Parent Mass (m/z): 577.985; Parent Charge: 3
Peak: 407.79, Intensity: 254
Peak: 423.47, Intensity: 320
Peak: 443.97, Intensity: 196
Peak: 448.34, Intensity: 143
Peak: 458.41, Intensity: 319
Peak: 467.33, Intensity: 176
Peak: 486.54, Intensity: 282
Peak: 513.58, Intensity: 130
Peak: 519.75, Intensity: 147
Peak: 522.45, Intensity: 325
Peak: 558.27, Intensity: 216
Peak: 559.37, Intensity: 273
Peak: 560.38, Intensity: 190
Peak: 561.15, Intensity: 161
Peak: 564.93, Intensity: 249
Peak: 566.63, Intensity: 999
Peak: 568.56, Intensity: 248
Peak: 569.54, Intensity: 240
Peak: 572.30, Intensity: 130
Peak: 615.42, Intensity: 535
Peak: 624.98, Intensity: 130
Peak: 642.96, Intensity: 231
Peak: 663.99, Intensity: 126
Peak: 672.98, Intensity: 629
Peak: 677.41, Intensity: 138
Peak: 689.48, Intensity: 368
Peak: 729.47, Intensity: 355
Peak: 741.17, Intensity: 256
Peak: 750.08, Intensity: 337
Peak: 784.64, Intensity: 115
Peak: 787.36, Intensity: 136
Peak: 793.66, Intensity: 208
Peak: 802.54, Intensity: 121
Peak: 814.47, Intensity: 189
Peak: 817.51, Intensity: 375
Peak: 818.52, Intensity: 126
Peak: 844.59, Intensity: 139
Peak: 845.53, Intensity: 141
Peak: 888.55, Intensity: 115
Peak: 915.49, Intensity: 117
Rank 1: KNIQSC(cam)LAQLQTLSK
Confidence: 0.99
Mods: carbamidomethylation on C6
Cleavages seen: 7 of 14
Neutral mass: 1730.933 Da
Order not shown by the fragments: N2-Q4, S5-L7, L10-Q11, T12-L13, S14-K15
Matched peaks:
y4	448.34
b8(2+)	458.41
b4-NH3	467.33
b9(2+)	522.45
y11(2+)	624.98
b11(2+)	642.96
y6	689.48
b13(2+)	750.08
b14(2+) or y14-H2O(2+)	793.66
y14(2+)	802.54
y7	817.51
y7 iso1	818.52
b7	844.59
y8	888.55
b8	915.49

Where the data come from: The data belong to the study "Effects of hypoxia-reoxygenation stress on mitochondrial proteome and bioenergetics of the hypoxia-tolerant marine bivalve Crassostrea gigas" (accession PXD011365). The sample was taken from Magallana gigas. Protein digestion was performed with trypsin. Fragments were measured at unit resolution, so match them within 0.5 m/z.